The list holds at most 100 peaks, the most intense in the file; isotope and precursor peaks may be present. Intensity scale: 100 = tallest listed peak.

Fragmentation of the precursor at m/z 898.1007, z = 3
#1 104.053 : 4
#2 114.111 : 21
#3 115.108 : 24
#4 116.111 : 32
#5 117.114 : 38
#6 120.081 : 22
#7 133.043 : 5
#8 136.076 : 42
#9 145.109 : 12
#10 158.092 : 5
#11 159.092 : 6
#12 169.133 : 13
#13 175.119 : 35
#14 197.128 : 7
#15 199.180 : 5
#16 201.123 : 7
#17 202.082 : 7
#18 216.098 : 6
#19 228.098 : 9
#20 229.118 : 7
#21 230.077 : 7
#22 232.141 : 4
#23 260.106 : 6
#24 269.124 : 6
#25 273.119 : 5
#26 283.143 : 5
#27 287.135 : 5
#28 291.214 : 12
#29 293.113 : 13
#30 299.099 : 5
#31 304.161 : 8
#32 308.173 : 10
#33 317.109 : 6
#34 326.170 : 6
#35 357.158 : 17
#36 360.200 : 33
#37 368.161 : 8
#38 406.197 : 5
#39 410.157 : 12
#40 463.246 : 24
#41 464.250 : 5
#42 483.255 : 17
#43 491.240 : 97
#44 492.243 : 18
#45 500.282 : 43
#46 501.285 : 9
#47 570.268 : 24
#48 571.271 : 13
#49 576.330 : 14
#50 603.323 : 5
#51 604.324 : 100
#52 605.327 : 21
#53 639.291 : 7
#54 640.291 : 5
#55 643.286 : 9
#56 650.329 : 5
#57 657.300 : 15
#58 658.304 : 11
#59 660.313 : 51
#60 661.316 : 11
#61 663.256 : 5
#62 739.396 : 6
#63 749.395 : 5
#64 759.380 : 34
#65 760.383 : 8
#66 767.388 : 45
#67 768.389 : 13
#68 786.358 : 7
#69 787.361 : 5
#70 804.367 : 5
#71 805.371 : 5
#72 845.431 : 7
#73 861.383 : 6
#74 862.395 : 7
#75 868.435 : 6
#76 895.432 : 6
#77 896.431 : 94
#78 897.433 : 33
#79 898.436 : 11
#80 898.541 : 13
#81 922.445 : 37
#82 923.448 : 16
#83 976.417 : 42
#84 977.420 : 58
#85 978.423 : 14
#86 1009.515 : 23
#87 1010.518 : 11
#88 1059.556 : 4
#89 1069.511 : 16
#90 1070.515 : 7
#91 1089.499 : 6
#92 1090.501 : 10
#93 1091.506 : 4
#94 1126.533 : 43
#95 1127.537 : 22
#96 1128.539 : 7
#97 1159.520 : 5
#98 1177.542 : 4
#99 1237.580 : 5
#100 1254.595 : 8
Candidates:
#1 (itraq4)-SQMIYEIIDNSQGFYVC(cam)PVER - 0.99
Modifications: an iTRAQ 4-plex tag on the N-terminus and carbamidomethylation on C17 | Mass error: +0.3 ppm | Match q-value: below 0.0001 | Observed mass: 2691.280 Da
Labelled peaks: 104.053 imm. M, 114.111 tag reporter, 115.108 tag reporter, 116.111 tag reporter, 117.114 tag reporter, 120.081 imm. F, 133.043 imm. C(cam), 136.076 imm. Y, 145.109 cleaved tag, 158.092 y1-NH3, 169.133 internal PV-CO, 175.119 y1, 197.128 internal PV, 201.123 internal ID-CO, 202.082 internal NS, 216.098 internal SQ, 229.118 internal ID, 230.077 internal DN, 232.141 b1, 260.106 internal QM, 273.119 internal SQG, 287.135 y2-NH3, 293.113 internal YE, 299.099 internal DNS-H2O, 304.161 y2, 317.109 internal DNS, 326.170 internal PVE, 357.158 internal VC(cam)P, 360.200 b2, 368.161 internal GFY, 406.197 internal IYE, 463.246 a3, 464.250 a3 iso1, 483.255 y4-NH3, 491.240 b3, 492.243 b3 iso1, 500.282 y4, 501.285 y4 iso1, 576.330 a4, 604.324 b4, 605.327 b4 iso1, 643.286 y5-NH3, 660.313 y5, 661.316 y5 iso1, 739.396 a5, 759.380 y6, 760.383 y6 iso1, 767.388 b5, 768.389 b5 iso1, 868.435 a6, 896.431 b6, 897.433 b6 iso1, 898.436 b6 iso2, 922.445 y7, 923.448 y7 iso1, 1009.515 b7, 1010.518 b7 iso1, 1069.511 y8, 1070.515 y8 iso1, 1126.533 y9, 1127.537 y9 iso1, 1128.539 y9 iso2, 1254.595 y10

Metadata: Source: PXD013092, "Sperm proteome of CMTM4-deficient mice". The sample comes from Mus musculus. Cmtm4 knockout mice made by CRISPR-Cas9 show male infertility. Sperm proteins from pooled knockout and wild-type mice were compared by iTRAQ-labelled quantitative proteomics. Sample details: material: sperm; itraq mix: Cmtm4 knockout and wild type. The enzyme used for digestion was trypsin. Measurements were performed with Q Exactive as the instrument.